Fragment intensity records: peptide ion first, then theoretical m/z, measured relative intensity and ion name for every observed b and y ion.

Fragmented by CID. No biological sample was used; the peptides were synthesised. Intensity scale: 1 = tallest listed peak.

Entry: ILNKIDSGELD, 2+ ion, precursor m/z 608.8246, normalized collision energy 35
```
227.175  0.120 = b2
247.129  0.180 = y2
341.218  0.050 = b3
376.171  0.020 = y3
433.193  0.050 = y4
469.313  0.120 = b4
485.764  0.200 = b9 2+
495.741  0.020 = y9 2+
520.225  0.210 = y5
542.306  1.000 = b10 2+
552.283  0.070 = y10 2+
582.397  0.180 = b5
635.252  0.130 = y6
697.424  0.280 = b6
748.336  0.120 = y7
784.456  0.140 = b7
841.478  0.060 = b8
876.431  0.080 = y8
970.520  0.840 = b9
990.474  0.590 = y9
1083.604  0.040 = b10
1103.558  0.040 = y10
```

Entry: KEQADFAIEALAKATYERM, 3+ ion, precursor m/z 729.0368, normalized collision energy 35
```
258.145  0.020 = b2
306.159  0.050 = y2
385.679  0.010 = y6 2+
386.203  0.020 = b3
395.690  0.020 = b7 2+
435.202  0.040 = y3
449.726  0.100 = y7 2+
452.232  0.030 = b8 2+
457.241  0.020 = b4
485.245  0.070 = y8 2+
516.753  0.100 = b9 2+
541.787  0.050 = y9 2+
552.272  0.160 = b10 2+
572.267  0.070 = b5
577.305  0.180 = y10 2+
598.265  0.230 = y4
608.814  0.050 = b11 2+
641.827  0.120 = y11 2+
644.333  0.040 = b12 2+
698.369  0.050 = y12 2+
699.313  0.420 = y5
708.380  0.070 = b13 2+
719.336  0.050 = b6
733.887  0.020 = y13 2+
743.899  0.080 = b14 2+
770.350  0.750 = y6
790.373  0.130 = b7
794.422  0.040 = b15 2+
807.421  0.300 = y14 2+
864.935  0.210 = y15 2+
875.954  0.060 = b16 2+
898.445  0.350 = y7
900.453  0.390 = y16 2+
903.457  0.130 = b8
940.475  0.020 = b17 2+
964.483  0.530 = y17 2+
969.482  0.380 = y8
1018.526  0.060 = b18 2+
1029.004  1.000 = y18 2+
1032.500  0.100 = b9
1082.566  0.070 = y9
1103.537  0.170 = b10
1153.603  0.040 = y10
1216.621  0.090 = b11
1282.646  0.040 = y11
1287.658  0.150 = b12
1395.730  0.010 = y12
```

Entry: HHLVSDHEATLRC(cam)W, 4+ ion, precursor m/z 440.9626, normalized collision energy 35
```
130.075  0.010 = b3 3+
194.608  0.020 = b3 2+
205.097  0.050 = y1
230.450  0.430 = b6 3+
244.142  0.100 = b4 2+
275.125  0.180 = b2
276.137  0.070 = b7 3+
287.658  0.020 = b5 2+
317.660  0.020 = y4 2+
319.151  0.500 = b8 3+
342.830  0.500 = b9 3+
345.172  0.040 = b6 2+
365.128  0.060 = y2
368.184  0.060 = y5 2+
376.512  0.130 = b10 3+
388.209  0.180 = b3
403.703  0.030 = y6 2+
413.701  0.290 = b7 2+
425.524  0.370 = y10 3+
466.241  0.140 = b12 3+
468.224  0.030 = y7 2+
478.223  0.110 = b8 2+
487.278  0.040 = b4
496.242  0.030 = y12 3+
513.741  0.340 = b9 2+
519.584  0.430 = b13 3+
521.229  0.240 = y3
536.753  0.080 = y8 2+
541.928  0.030 = y13 3+
564.265  0.200 = b10 2+
594.267  0.030 = y9 2+
620.807  0.050 = b11 2+
634.313  0.160 = y4
637.783  1.000 = y10 2+
687.317  0.090 = y11 2+
689.337  0.070 = b6
735.361  0.210 = y5
806.398  0.110 = y6
935.440  0.020 = y7
```

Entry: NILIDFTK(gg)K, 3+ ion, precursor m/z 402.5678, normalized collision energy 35
```
228.134  0.180 = b2
319.187  0.040 = y4 2+
341.218  0.040 = b3
376.701  0.020 = y5 2+
389.251  0.040 = y2
433.243  0.140 = y6 2+
489.785  1.000 = y7 2+
490.298  0.540 = y3
530.295  0.010 = b8 2+
546.327  0.090 = y8 2+
569.329  0.020 = b5
637.367  0.020 = y4
752.394  0.080 = y5
```

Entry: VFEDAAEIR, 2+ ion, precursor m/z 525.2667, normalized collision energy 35
```
175.119  0.130 = y1
247.144  0.780 = b2
288.203  0.200 = y2
376.187  0.090 = b3
402.198  0.260 = y7 2+
417.246  0.300 = y3
475.733  0.190 = y8 2+
488.283  0.290 = y4
491.214  0.110 = b4
559.320  0.120 = y5
562.251  0.190 = b5
633.288  0.110 = b6
674.347  0.330 = y6
762.330  0.060 = b7
803.389  1.000 = y7
875.415  0.060 = b8
950.458  0.060 = y8
```

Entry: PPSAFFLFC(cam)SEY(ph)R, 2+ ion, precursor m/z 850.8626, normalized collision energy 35
```
282.145  0.040 = b3
353.182  0.080 = b4
418.149  0.270 = y2
471.165  0.030 = y6 2+
500.250  0.110 = b5
527.707  0.030 = y7 2+
547.191  0.050 = y3
601.241  0.050 = y8 2+
634.223  0.250 = y4
647.319  0.160 = b6
674.775  0.040 = y9 2+
710.294  0.060 = y10 2+
753.810  0.080 = y11 2+
760.403  0.260 = b7
794.254  0.410 = y5
802.336  1.000 = y12 2+
907.471  0.180 = b8
941.322  0.460 = y6
1054.406  0.490 = y7
1067.502  0.110 = b9
1154.534  0.040 = b10
1201.475  0.430 = y8
1283.577  0.160 = b11
1348.543  0.180 = y9
1419.580  0.070 = y10
1506.612  0.170 = y11
1526.606  0.050 = b12
1603.665  0.030 = y12
```

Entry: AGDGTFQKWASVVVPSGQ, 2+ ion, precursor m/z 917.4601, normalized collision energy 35
```
388.183  0.710 = y4
487.251  0.300 = y5
586.320  0.090 = y6
674.338  0.040 = b13 2+
677.289  0.010 = b7
685.388  0.020 = y7
716.883  0.010 = y13 2+
723.872  0.040 = b14 2+
772.420  0.080 = y8
795.917  0.010 = y15 2+
805.384  0.020 = b8
815.915  0.020 = b16 2+
843.457  0.020 = y9
844.426  0.080 = b17 2+
881.942  0.020 = y17 2+
991.463  0.030 = b9
1029.536  0.020 = y10
1062.500  0.070 = b10
1149.532  0.040 = b11
1157.631  0.020 = y11
1248.601  0.220 = b12
1285.690  0.010 = y12
1347.669  0.330 = b13
1446.738  1.000 = b14
```

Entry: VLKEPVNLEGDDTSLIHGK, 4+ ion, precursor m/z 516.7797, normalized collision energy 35
```
213.160  0.050 = b2
327.700  0.010 = y6 2+
333.713  0.030 = b6 2+
341.255  0.020 = b3
378.224  0.040 = y7 2+
390.734  0.040 = b7 2+
428.886  0.050 = y12 3+
435.738  0.010 = y8 2+
447.276  0.040 = b8 2+
454.277  0.040 = y4
466.900  0.070 = y13 3+
493.251  0.020 = y9 2+
499.923  0.030 = y14 3+
521.762  0.020 = y10 2+
567.361  0.040 = y5
586.283  0.220 = y11 2+
617.986  1.000 = y17 3+
642.825  0.080 = y12 2+
654.393  0.030 = y6
655.681  0.320 = y18 3+
666.419  0.050 = b6
699.847  0.210 = y13 2+
749.375  0.030 = b14 2+
780.461  0.020 = b7
797.907  0.020 = y15 2+
862.429  0.030 = y16 2+
```

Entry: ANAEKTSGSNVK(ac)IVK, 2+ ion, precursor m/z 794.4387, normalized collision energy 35
```
246.181  0.030 = y2
257.124  0.040 = b3
359.265  0.090 = y3
386.167  0.140 = b4
443.771  0.010 = y8 2+
487.287  0.010 = y9 2+
514.262  0.090 = b5
529.371  0.120 = y4
530.257  0.030 = b11 2+
537.811  0.020 = y10 2+
601.859  0.260 = y11 2+
615.310  0.280 = b6
628.439  0.050 = y5
666.380  0.130 = y12 2+
671.852  0.080 = b13 2+
702.342  0.240 = b7
721.386  0.050 = b14 2+
742.482  0.090 = y6
759.363  0.120 = b8
829.514  0.130 = y7
846.395  0.030 = b9
886.536  0.330 = y8
960.438  0.020 = b10
973.568  0.620 = y9
1059.506  0.140 = b11
1074.615  1.000 = y10
1202.710  0.200 = y11
1229.612  0.080 = b12
1331.753  0.040 = y12
1342.696  0.130 = b13
1402.790  0.010 = y13
1441.765  0.080 = b14
```

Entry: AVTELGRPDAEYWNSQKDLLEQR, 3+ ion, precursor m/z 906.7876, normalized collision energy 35
```
303.178  0.354 = y2
329.698  0.020 = y5 2+
364.208  0.020 = b7 2+
387.211  0.020 = y6 2+
401.203  0.051 = b4
412.735  0.020 = b8 2+
432.220  0.162 = y3
451.259  0.081 = y7 2+
470.248  0.030 = b9 2+
505.767  0.020 = b10 2+
514.287  0.061 = b5
515.288  0.030 = y8 2+
545.304  0.222 = y4
558.804  0.151 = y9 2+
570.288  0.051 = b11 2+
571.309  0.040 = b6
615.826  0.172 = y10 2+
651.820  0.061 = b12 2+
658.388  0.838 = y5
708.865  0.141 = y11 2+
727.410  0.394 = b7
744.859  0.081 = b13 2+
773.415  1.000 = y6
790.397  0.485 = y12 2+
801.881  0.121 = b14 2+
824.462  0.101 = b8
845.397  0.202 = b15 2+
854.918  0.111 = y13 2+
890.437  0.858 = y14 2+
901.510  0.081 = y7
939.489  0.515 = b9
947.950  0.061 = y15 2+
973.474  0.061 = b17 2+
996.477  0.293 = y16 2+
1010.527  0.151 = b10
1029.569  0.192 = y8
1030.987  0.424 = b18 2+
1074.527  0.061 = y17 2+
1087.529  0.172 = b19 2+
1103.038  0.131 = y18 2+
1116.601  0.344 = y9
1139.569  0.505 = b11
1144.071  0.071 = b20 2+
1159.580  0.111 = y19 2+
1208.593  0.323 = b21 2+
1224.101  0.071 = y20 2+
1230.644  0.283 = y10
1272.622  0.101 = b22 2+
1274.625  0.313 = y21 2+
1302.632  0.485 = b12
1324.159  0.010 = y22 2+
1416.723  0.071 = y11
1488.712  0.202 = b13
1579.786  0.020 = y12
1602.755  0.121 = b14
1689.787  0.040 = b15
1779.866  0.010 = y14
1817.845  0.040 = b16
```

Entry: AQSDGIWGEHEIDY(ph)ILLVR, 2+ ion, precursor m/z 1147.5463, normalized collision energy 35
```
387.271  0.050 = y3
500.355  0.090 = y4
541.239  0.020 = b10 2+
572.267  0.020 = b6
613.440  0.050 = y5
675.844  0.070 = y10 2+
740.366  0.040 = y11 2+
758.347  0.050 = b7
768.877  0.030 = y12 2+
815.368  0.020 = b8
841.330  0.020 = b14 2+
856.469  0.390 = y6
861.916  0.290 = y13 2+
897.872  0.090 = b15 2+
918.458  0.050 = y14 2+
944.411  0.040 = b9
946.969  1.000 = y15 2+
954.414  0.030 = b16 2+
971.496  0.160 = y7
1004.482  0.140 = y16 2+
1010.956  0.030 = b17 2+
1047.998  0.410 = y17 2+
1060.490  0.010 = b18 2+
1081.470  0.130 = b10
1084.580  0.230 = y8
1112.028  0.020 = y18 2+
1210.512  0.110 = b11
1213.623  0.060 = y9
1323.596  0.100 = b12
1350.682  0.330 = y10
1438.623  0.340 = b13
1479.724  0.030 = y11
1536.746  0.430 = y12
1681.653  0.040 = b14
1722.825  0.210 = y13
1794.737  0.060 = b15
1892.931  0.020 = y15
1907.821  0.070 = b16
```

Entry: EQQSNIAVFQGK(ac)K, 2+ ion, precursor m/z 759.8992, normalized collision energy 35
```
317.218  0.020 = y2
374.240  0.150 = y3
386.167  0.010 = b3
502.298  0.190 = y4
587.242  0.020 = b5
631.349  0.130 = y11 2+
649.367  1.000 = y5
695.378  0.010 = y12 2+
700.326  0.140 = b6
748.435  0.320 = y6
771.363  0.020 = b7
819.472  0.760 = y7
870.432  0.160 = b8
932.556  0.160 = y8
1017.500  0.060 = b9
1046.599  0.100 = y9
1133.631  0.140 = y10
1145.559  0.060 = b10
1202.580  0.010 = b11
1261.690  0.070 = y11
1372.686  0.070 = b12
```